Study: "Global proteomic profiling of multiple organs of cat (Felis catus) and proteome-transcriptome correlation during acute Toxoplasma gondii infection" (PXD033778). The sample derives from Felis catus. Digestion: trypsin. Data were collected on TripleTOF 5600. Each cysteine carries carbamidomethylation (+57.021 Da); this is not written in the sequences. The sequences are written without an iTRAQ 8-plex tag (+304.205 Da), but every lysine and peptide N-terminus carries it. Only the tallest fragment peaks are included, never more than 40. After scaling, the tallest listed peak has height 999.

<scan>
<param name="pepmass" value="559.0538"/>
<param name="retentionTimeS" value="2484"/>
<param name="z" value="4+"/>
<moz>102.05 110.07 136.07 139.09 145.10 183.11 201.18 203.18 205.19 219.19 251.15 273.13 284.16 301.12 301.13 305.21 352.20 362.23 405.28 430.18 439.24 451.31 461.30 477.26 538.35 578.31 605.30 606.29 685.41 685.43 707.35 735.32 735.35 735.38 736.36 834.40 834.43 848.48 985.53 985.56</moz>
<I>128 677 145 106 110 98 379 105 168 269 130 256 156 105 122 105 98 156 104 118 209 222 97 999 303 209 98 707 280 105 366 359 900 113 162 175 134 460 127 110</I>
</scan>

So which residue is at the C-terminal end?
Lysine, symbol K.

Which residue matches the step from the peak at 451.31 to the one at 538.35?
The residue mass of serine (S) is 87.03, which matches the gap of 87.04.

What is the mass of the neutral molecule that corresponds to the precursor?
Result 2232.186 Da; calc: (m/z − 1.00728) × 4.

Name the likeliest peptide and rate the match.
GDEEVISTLHYFSK
Conf.: 99%

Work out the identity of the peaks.
477.26 (b(2)) | 735.35 (b(4)) | 606.29 (b(3)) | 110.07 (immonium H) | 848.48 (y(4)) | 707.35 (a(4)) | 538.35 (y(2)) | 685.41 (y(3)) | 451.31 (y(1)) | 578.31 (a(3)) | 362.23 (b(1)) | 136.07 (immonium Y) | 834.43 (b(5)) | 251.15 (internal-LH) | 102.05 (immonium E) | 985.53 (y(5)) | 305.21 (tag ion) | 352.20 (internal-TLH)

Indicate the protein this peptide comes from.
Adaptor protein, phosphotyrosine interacting with PH domain and leucine zipper 2 (APPL2, A0ABI7ZSX2), residues 152 to 165.

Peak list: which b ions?
b1, b2, b3, b4 and b5.